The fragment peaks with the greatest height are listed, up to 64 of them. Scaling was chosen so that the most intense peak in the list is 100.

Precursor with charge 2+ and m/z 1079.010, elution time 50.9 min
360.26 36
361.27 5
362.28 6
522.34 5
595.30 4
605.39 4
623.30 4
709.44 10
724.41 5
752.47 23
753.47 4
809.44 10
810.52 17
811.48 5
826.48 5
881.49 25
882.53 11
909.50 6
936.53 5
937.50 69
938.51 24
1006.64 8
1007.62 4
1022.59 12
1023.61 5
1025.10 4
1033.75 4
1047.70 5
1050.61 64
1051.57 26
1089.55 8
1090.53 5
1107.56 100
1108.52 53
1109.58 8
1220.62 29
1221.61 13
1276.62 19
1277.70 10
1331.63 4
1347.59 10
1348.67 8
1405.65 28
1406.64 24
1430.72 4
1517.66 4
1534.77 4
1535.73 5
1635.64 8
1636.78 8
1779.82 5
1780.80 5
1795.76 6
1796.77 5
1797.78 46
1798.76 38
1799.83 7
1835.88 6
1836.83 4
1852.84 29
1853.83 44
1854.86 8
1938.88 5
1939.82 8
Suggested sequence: [iTRAQ8plex]-GC[Carbamidomethyl]TEGQLPEATFSDGQR - almost certain, 99%
Theoretical neutral mass: 2156.0111 Da | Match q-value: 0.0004 | From protein: WD repeat-containing protein 81 (Wdr81, D4A929) | Residues: 1441-1457 | Order taken from the database: P8-E9, F12-D14, G15-R17
Peaks accounted for: 360.26 = y3, 361.27 = y3+i, 362.28 = b1, 522.34 = b2, 595.30 = a3, 605.39 = b3-18, 623.30 = b3, 709.44 = y6, 724.41 = a4, 752.47 = b4, 753.47 = b4+i, 809.44 = b5, 810.52 = y7, 811.48 = y7+i, 881.49 = y8, 882.53 = y8+i, 909.50 = a6, 937.50 = b6, 938.51 = b6+i, 1022.59 = a7, 1050.61 = b7, 1051.57 = b7+i, 1089.55 = y10-18, 1107.56 = y10, 1108.52 = y10+i, 1220.62 = y11, 1221.61 = y11+i, 1276.62 = b9, 1277.70 = b9+i, 1331.63 = y12-17, 1347.59 = b10, 1348.67 = y12, 1405.65 = y13, 1406.64 = y13+i, 1430.72 = b11-18, 1517.66 = y14-17, 1534.77 = y14, 1635.64 = y15, 1636.78 = y15+i, 1779.82 = b14-18, 1795.76 = y16, 1796.77 = y16+i, 1797.78 = b14, 1798.76 = b14+i

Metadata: The biological source of the sample is Rattus rattus. Recorded for this sample: material: INS-1E insulinoma cells; strain: INS-1E. Peptides were produced with trypsin as the protease. Fragment spectra were generated by CID and measured on LTQ Orbitrap Velos. Fragment m/z values are accurate only to about 0.5.